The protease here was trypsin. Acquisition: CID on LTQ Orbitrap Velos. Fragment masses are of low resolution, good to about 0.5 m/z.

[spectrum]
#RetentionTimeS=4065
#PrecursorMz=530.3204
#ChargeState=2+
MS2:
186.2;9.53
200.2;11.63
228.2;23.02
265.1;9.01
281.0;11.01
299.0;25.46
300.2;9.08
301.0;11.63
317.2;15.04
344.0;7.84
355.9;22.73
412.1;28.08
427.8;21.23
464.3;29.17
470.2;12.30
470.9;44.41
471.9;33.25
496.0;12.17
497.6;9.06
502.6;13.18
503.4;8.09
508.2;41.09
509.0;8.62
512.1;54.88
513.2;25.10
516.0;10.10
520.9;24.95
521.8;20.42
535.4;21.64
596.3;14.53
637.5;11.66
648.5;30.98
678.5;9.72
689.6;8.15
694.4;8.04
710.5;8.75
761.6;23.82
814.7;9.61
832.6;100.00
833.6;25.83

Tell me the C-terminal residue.
Residue: arginine (R).

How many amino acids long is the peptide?
A total of 10 residues.

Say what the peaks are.
y3 +AAR 317.2; y4 +F 464.3; y5 +A 535.4; y6 +L 648.5; y7 +L 761.6; y8 +A 832.6; b2 +NI 228.2; b4 +AL 412.1; b6 +LA 596.3; b3-H2O 281.0; a2 200.2; y8+i 833.6

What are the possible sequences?
NIALLAFAAR - confident

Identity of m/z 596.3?
m/z 596.3 corresponds to b6, i.e. the first 6 residues (NIALLA), charge 1+.

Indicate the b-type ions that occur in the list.
b2, b4 and b6.